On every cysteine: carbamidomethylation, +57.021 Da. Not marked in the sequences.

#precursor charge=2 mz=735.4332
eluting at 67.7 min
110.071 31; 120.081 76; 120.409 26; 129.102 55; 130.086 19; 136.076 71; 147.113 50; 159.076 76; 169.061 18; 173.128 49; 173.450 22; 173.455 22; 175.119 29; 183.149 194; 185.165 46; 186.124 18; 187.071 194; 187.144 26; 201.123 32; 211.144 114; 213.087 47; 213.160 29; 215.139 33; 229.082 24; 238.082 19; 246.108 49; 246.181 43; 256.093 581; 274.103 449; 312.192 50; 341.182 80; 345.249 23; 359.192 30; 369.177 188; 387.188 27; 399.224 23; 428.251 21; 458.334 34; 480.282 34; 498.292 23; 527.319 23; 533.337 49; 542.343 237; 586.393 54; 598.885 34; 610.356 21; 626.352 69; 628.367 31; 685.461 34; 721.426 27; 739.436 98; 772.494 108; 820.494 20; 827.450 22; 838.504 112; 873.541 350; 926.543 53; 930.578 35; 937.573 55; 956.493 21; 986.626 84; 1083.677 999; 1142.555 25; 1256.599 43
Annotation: 147.113 is y1 +K, 246.181 is y2 +V, 345.249 is y3 +V, 458.334 is y4 +L, 586.393 is y5 +Q, 685.461 is y6 +V, 772.494 is y7 +S, 873.541 is y8 +T, 986.626 is y9 +I, 1083.677 is y10 +P, 542.343 is y10++, 598.885 is y11++ +L, 187.071 is b2 +DA, 274.103 is b3 +S, 387.188 is b4 +L, 129.102 is y1-H2O, 130.086 is y1-NH3, 533.337 is y10-H2O++, 169.061 is b2-H2O, 256.093 is b3-H2O, 369.177 is b4-H2O, 159.076 is a2, 246.108 is a3, 359.192 is a4, 173.128 is internal SL-CO, 183.149 is internal LP-CO, 185.165 is internal LV-CO, 187.144 is internal IT-CO, 201.123 is internal SL, 211.144 is internal LP, 213.160 is internal LV, 215.139 is internal IT, 312.192 is internal PIT, 399.224 is internal PITS, 428.251 is internal SVQL, 498.292 is internal PITSV, 626.352 is internal PITSVQ
Proposed sequence: DASLPITSVQLVVK, 0.99
Mods: none
Molecular formula: C66H116N16O21
Monoisotopic mass: 1468.8501 Da
Precursor mass error: +1.2 ppm
Share of listed intensity explained: 81%
Bonds covered: 12 of 13
Residues whose order the peaks leave open: D1-A2

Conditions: Organisms in this study: Sulfurospirillum multivorans and Sulfurospirillum cavolei NBRC 109482. Digest: trypsin. Which instrument and fragmentation? Orbitrap Fusion and HCD.